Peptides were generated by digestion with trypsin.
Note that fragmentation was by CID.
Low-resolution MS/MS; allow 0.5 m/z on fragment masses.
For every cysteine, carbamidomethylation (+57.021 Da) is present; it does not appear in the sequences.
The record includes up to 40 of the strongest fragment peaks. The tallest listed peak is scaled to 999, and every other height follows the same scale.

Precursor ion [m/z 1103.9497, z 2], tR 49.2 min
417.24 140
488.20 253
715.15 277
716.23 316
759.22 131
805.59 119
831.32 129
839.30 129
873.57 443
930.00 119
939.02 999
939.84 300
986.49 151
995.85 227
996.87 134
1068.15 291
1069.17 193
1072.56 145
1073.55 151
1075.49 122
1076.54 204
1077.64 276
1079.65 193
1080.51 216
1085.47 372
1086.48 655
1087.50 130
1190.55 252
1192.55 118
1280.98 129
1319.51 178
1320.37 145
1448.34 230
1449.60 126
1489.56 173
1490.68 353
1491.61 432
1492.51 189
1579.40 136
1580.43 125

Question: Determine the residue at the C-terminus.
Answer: Arginine, R.

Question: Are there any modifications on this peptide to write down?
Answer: Modifications to report: none.

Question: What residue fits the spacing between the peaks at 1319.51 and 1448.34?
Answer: The difference is 128.83, which corresponds to glutamate (E), residue mass 129.04.

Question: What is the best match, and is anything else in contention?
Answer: {"SENPEAMEEDDEDEVAEIR": "99%"}

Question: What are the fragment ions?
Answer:
m/z 417.24: y3
m/z 488.20: y4
m/z 716.23: y6
m/z 831.32: y7
m/z 1075.49: y9
m/z 1190.55: y10
m/z 1319.51: y11
m/z 1448.34: y12
m/z 1579.40: y13
m/z 939.02: y16²⁺
m/z 995.85: y17²⁺
m/z 759.22: b7
m/z 1491.61: b13
m/z 930.00: y16-H2O²⁺
m/z 1320.37: y11+i
m/z 1492.51: b13+i
m/z 1580.43: y13+i

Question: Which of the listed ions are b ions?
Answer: b7 and b13.

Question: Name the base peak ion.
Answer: The signal at m/z 939.02 is annotated y16²⁺: the last 16 residues (PEAMEEDDEDEVAEIR), charge 2+.

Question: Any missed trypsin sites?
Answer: None were missed.

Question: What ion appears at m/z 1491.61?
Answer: The identity of the m/z 1491.61 peak is b13: the first 13 residues (SENPEAMEEDDED), charge 1+.